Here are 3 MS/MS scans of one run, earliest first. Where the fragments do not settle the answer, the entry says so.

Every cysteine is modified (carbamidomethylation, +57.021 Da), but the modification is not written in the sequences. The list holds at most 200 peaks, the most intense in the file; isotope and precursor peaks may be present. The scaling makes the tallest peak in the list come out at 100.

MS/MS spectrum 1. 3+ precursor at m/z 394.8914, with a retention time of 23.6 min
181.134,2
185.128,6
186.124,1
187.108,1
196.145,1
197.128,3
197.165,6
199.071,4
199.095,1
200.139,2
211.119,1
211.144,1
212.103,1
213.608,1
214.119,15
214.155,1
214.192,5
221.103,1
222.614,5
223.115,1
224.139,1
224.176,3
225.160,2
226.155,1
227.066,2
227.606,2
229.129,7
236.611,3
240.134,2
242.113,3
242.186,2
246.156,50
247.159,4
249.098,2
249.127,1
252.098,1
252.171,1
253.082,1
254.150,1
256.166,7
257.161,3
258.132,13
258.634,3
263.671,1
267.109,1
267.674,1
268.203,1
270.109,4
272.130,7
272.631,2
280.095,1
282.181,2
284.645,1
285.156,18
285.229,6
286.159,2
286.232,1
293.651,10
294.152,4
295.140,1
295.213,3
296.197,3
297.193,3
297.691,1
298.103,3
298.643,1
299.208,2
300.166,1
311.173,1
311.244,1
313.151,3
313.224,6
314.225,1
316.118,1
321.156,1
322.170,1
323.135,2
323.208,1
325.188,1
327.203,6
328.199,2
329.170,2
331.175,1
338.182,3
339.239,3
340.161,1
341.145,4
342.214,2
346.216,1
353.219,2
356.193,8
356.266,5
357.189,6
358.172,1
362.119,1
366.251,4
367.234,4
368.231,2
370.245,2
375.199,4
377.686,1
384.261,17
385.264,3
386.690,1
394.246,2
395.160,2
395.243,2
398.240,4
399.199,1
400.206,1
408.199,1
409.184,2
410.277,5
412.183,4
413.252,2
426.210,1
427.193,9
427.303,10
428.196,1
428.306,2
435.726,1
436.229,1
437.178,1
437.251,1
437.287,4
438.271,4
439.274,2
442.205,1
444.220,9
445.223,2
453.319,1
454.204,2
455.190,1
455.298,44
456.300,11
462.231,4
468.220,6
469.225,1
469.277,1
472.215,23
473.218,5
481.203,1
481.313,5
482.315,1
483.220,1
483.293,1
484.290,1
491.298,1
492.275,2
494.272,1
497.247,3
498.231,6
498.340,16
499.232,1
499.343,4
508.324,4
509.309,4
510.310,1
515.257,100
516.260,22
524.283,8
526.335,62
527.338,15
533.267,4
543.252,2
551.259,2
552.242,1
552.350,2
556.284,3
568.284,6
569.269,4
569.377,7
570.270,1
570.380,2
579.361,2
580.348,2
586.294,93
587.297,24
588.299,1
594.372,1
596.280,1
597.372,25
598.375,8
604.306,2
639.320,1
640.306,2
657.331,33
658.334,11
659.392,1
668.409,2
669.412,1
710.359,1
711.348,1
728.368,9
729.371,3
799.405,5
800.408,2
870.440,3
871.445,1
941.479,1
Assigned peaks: none
Rank 1: no confident match

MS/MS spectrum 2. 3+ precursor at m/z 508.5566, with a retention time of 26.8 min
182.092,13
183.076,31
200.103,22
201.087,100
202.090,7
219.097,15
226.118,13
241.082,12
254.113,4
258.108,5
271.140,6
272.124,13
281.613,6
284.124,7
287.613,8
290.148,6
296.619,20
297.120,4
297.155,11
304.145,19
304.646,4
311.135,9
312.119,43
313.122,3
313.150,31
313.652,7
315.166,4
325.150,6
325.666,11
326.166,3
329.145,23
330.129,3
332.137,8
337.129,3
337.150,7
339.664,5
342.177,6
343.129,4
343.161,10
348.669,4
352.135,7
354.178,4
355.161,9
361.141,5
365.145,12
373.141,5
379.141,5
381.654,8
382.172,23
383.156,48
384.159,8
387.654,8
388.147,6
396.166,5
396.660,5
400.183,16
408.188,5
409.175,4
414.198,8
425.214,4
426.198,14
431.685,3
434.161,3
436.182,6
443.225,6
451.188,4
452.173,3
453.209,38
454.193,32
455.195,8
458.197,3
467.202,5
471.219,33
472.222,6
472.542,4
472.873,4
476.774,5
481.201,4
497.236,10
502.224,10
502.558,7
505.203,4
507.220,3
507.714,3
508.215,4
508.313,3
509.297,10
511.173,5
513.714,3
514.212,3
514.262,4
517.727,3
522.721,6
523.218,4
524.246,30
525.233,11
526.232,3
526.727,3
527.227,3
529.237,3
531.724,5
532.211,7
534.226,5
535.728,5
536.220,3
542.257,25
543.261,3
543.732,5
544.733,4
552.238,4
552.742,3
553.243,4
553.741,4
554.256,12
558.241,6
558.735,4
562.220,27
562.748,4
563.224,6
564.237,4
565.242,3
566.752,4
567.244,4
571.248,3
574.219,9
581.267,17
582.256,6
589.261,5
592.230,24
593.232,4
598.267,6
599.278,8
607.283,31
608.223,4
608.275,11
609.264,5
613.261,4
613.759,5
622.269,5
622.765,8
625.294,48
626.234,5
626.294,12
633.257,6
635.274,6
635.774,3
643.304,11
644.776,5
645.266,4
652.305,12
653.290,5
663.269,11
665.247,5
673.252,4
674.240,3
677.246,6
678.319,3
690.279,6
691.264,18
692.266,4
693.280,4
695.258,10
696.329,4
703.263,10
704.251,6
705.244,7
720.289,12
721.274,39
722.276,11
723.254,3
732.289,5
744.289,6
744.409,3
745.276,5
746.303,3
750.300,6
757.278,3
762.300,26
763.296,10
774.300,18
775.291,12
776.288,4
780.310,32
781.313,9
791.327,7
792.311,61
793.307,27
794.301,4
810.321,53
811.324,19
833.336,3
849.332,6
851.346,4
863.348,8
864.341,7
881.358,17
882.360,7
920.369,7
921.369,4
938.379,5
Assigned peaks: 626.234 is y6; 810.321 is y8; 881.358 is y9; 200.103 is b2; 329.145 is b3; 400.183 is b4; 471.219 is b5; 542.257 is b6; 643.304 is b7; 511.173 is y5-18; 608.223 is y6-18; 695.258 is y7-18; 792.311 is y8-18; 863.348 is y9-18; 182.092 is b2-18; 183.076 is b2-17; 311.135 is b3-18; 312.119 is b3-17; 382.172 is b4-18; 383.156 is b4-17; 453.209 is b5-18; 454.193 is b5-17; 524.246 is b6-18; 525.233 is b6-17; 625.294 is b7-18; 696.329 is b8-18; 443.225 is a5; 514.262 is a6; 201.087 is int(AE); 254.113 is int(AEA-18); 272.124 is int(AEA); 315.166 is int(AAAT); 343.161 is int(AEAA); 202.090 is int(AE) iso1; 313.122 is b3-17 iso1; 384.159 is b4-17 iso1; 455.195 is b5-17 iso1; 472.222 is b5 iso1; 526.232 is b6-17 iso1; 543.261 is b6 iso1; 626.294 is b7-18 iso1; 793.307 is y8-18 iso1; 811.324 is y8 iso1; 882.360 is y9 iso1
Rank 1: QAEAAATAPSPSAQEA, carrying an aluminium ion in place of three protons (+23.958 Da) at an undetermined site
Confidence: low

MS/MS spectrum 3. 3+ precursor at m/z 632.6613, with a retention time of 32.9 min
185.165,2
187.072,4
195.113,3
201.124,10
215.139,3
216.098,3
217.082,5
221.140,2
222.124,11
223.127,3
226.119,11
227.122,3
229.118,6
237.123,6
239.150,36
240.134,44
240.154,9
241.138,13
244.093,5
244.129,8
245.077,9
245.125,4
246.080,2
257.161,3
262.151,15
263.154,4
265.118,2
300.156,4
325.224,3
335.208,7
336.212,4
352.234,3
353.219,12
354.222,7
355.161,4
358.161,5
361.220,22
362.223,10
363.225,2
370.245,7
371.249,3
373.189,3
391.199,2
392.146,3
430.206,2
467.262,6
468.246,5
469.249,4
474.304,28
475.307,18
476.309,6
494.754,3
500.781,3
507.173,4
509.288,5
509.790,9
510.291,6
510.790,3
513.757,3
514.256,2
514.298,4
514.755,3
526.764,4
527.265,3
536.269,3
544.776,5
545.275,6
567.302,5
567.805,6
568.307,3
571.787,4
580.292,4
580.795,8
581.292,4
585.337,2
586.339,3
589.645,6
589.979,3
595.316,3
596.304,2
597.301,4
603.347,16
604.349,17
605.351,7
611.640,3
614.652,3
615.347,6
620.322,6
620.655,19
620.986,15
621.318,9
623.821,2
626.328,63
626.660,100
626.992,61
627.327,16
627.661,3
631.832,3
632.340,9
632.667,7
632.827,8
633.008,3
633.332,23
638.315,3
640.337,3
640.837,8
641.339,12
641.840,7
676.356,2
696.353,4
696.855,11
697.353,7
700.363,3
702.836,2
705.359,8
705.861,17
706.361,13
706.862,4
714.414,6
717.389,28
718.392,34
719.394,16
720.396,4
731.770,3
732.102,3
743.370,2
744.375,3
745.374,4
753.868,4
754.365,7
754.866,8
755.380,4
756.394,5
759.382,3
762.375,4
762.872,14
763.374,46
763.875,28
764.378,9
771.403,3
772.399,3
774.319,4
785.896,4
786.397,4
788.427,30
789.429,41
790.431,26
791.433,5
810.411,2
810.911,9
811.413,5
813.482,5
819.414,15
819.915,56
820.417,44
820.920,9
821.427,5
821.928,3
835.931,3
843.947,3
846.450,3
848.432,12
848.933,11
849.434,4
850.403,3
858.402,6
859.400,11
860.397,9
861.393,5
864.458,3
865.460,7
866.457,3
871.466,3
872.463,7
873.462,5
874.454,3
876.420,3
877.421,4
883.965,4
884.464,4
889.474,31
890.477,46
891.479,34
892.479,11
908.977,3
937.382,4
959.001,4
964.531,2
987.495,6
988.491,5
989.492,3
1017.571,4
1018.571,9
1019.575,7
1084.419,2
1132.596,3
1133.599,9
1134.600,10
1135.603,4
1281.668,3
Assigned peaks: 262.151 is y2; 361.220 is y3; 474.304 is y4; 603.347 is y5; 717.389 is y6; 788.427 is y7; 889.474 is y8; 1017.571 is y9; 509.288 is y9^2+; 1132.596 is y10; 640.337 is y11^2+; 762.375 is y13^2+; 257.161 is b2; 370.245 is b3; 245.125 is y2-17; 585.337 is y5-18; 700.363 is y6-17; 771.403 is y7-17; 871.466 is y8-18; 874.454 is y15-17^2+; 239.150 is b2-18; 240.134 is b2-17; 352.234 is b3-18; 353.219 is b3-17; 467.262 is b4-18; 468.246 is b4-17; 596.304 is b5-18; 743.370 is b6-18; 858.402 is b7-18; 580.292 is b10-17^2+; 358.161 is int(IDE); 391.199 is int(FDK); 392.146 is int(DEF); 507.173 is int(DEFD); 240.154 is b2-18 iso1; 241.138 is b2-17 iso1; 263.154 is y2 iso1; 362.223 is y3 iso1; 363.225 is y3 iso2; 371.249 is b3 iso1; 475.307 is y4 iso1; 476.309 is y4 iso2; 509.790 is y9^2+ iso1; 510.291 is y9^2+ iso2; 510.790 is y9^2+ iso3; 580.795 is b10-17^2+ iso1; 581.292 is b10-17^2+ iso2; 586.339 is y5-18 iso1; 604.349 is y5 iso1; 605.351 is y5 iso2; 640.837 is y11^2+ iso1; 641.339 is y11^2+ iso2; 641.840 is y11^2+ iso3; 718.392 is y6 iso1; 719.394 is y6 iso2; 720.396 is y6 iso3; 744.375 is b6-18 iso1; 745.374 is b6-18 iso2; 762.872 is y13^2+ iso1; 763.374 is y13^2+ iso2; 763.875 is y13^2+ iso3; 789.429 is y7 iso1; 790.431 is y7 iso2; 791.433 is y7 iso3; 859.400 is b7-18 iso1; 860.397 is b7-18 iso2; 861.393 is b7-18 iso3; 872.463 is y8-18 iso1; 873.462 is y8-18 iso2; 890.477 is y8 iso1; 891.479 is y8 iso2; 892.479 is y8 iso3; 1018.571 is y9 iso1; 1019.575 is y9 iso2; 1133.599 is y10 iso1; 1134.600 is y10 iso2; 1135.603 is y10 iso3
Rank 1: QKIDEFDKTANELVSR selected as M+3
Confidence: fairly high

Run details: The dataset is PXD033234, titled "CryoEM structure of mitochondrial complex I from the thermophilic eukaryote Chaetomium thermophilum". Taxon: Thermochaetoides thermophila. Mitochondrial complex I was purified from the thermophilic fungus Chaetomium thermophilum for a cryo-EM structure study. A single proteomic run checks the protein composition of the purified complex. Sample conditions: material: purified mitochondrial complex I. enzyme=trypsin. MS/MS on Orbitrap Fusion Lumos, fragmentation by HCD.